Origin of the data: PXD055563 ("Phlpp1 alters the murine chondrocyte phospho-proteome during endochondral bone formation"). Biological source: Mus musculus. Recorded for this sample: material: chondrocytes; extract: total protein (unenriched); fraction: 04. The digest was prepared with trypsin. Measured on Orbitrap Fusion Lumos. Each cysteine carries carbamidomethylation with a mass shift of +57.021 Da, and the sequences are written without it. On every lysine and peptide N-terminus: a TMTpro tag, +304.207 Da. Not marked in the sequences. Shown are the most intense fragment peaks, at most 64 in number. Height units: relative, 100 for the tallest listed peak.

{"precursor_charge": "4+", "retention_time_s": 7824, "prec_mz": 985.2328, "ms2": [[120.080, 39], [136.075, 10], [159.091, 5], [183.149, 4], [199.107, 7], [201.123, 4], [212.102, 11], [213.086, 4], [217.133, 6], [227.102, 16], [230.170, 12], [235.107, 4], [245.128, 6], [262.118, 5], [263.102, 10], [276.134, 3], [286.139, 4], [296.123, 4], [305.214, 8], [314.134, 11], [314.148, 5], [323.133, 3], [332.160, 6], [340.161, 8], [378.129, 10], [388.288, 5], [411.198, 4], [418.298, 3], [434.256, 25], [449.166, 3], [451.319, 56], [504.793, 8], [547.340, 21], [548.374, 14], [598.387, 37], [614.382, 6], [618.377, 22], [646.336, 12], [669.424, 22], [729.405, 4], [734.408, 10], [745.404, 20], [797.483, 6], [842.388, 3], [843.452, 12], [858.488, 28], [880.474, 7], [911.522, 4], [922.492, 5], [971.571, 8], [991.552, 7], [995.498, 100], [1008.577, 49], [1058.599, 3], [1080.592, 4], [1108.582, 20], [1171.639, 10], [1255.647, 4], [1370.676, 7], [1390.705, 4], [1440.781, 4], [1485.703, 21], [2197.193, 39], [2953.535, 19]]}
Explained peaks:
- y1+ +K, 451.319
- y2+ +F, 598.387
- y3+ +A, 669.424
- y4+ +Q, 797.483
- y5+ +N, 911.522
- y6+ +P, 1008.577
- y6++, 504.793
- y7+ +Y, 1171.639
- b1+ +E, 434.256
- b2+ +I, 547.340
- b3+ +A, 618.377
- b5+ +DF, 880.474
- b6+ +D, 995.498
- b7+ +I, 1108.582
- b8+ +F, 1255.647
- b9+ +D, 1370.676
- b10+ +D, 1485.703
- y6-NH3+, 991.552
- a7+, 1080.592
- internal-PE-CO, 199.107
- internal-PN, 212.102
- internal-DP, 213.086
- internal-PF-CO, 217.133
- internal-PE, 227.102
- internal-FS, 235.107
- internal-PF, 245.128
- internal-FN, 262.118
- internal-DF, 263.102
- internal-FQ, 276.134
- internal-PES-H2O, 296.123
- internal-PES, 314.134
- internal-NQA, 314.148
- internal-SPF, 332.160
- internal-PNQ, 340.161
- internal-DFD, 378.129
- internal-PNQA, 411.198
- internal-ADFD, 449.166
- Imm-F, 120.080
- Imm-Y, 136.075
- cleaved tag, 305.214
Interpretation: EIADFDIFDDPESPFSTFNFQYPNQAFK, firm, 99%
Modifications: only the fixed ones
Elemental formula: C172[13C]14H259N35[15N]4O55
Share of listed intensity explained: 72%
Bonds covered: 16 of 27
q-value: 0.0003
Protein match: Cytosolic phospholipase A2 (Pla2g4a, P47713)
Organism: Mus musculus
Observed mass: 3936.902 Da
Order taken from the database: D4-F5, P11-Q21